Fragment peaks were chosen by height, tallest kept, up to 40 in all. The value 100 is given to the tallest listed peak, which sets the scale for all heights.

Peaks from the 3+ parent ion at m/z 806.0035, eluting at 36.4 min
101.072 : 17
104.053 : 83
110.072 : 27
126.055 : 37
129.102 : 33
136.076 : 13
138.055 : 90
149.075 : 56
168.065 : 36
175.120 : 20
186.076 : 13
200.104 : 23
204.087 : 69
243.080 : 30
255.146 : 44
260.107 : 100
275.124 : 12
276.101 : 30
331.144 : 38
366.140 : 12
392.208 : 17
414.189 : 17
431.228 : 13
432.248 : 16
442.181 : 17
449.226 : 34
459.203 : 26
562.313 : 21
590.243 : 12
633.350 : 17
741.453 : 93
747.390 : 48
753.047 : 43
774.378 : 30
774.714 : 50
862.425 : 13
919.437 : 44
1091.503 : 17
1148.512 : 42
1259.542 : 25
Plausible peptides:
1. MQAQMQM(+15.99)QM(+15.99)QGGDGDGGALGHHV (prob. 80%)
2. MQAQM(+15.99)QM(+15.99)QMQGGDGDGGALGHHV (prob. 10%)
3. MQAQM(+15.99)QMQM(+15.99)QGGDGDGGALGHHV (prob. 10%)
The site of the modification is ambiguous.
Assigned peaks for the leading candidate:
Q immonium: 101.072
M immonium: 104.053
H immonium: 110.072
int(QA): 200.104
b2-NH3: 243.080
y2: 255.146
b2: 260.107
int(HH): 275.124
int(QM(+15.99)): 276.101
b3: 331.144
y3: 392.208
b4-NH3: 442.181
y4: 449.226
b4: 459.203
y5: 562.313
b5: 590.243
y6: 633.350
y8: 747.390
y9: 862.425
y10: 919.437
y13: 1148.512
y14-NH3: 1259.542

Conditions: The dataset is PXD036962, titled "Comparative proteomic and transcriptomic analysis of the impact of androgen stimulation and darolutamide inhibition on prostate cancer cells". The sample was taken from Homo sapiens. Recorded for this sample: strain: VCaP; material: prostate cancer cell line. Proteins were proteolysed with trypsin. The instrument in this experiment was Q Exactive Plus; ions were fragmented by HCD.